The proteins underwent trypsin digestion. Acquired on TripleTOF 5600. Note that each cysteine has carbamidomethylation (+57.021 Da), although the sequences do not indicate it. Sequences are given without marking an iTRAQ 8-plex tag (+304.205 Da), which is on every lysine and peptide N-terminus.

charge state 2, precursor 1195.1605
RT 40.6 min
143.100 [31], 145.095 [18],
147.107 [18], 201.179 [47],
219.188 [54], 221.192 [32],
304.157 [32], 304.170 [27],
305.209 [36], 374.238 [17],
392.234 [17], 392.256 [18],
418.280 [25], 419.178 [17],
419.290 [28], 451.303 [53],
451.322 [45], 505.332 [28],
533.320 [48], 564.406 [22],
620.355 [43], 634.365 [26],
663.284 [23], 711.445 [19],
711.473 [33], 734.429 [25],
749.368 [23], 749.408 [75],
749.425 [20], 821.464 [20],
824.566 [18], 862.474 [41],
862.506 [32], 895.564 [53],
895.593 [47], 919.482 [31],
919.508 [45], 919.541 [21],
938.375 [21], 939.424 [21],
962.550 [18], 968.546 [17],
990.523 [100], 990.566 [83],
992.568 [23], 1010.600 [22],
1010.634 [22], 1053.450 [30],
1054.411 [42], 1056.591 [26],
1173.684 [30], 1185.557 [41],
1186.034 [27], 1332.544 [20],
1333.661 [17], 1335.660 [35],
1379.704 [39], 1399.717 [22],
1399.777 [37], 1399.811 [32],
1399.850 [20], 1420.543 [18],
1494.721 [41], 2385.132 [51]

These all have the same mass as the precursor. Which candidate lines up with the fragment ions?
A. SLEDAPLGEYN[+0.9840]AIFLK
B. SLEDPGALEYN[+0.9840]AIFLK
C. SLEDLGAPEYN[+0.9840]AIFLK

C
Matches among the b and y ions: 12 for A, 12 for B and 16 for C.

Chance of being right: 99%
Annotation:
451.32,y1
505.33,b2
564.41,y2
634.37,b3
711.47,y3
749.41,b4
824.57,y4
862.47,b5
895.59,y5
919.51,b6
962.55,a7
990.52,b7
1010.63,y6
1173.68,y7
1379.70,b10
1399.78,y9
1494.72,b11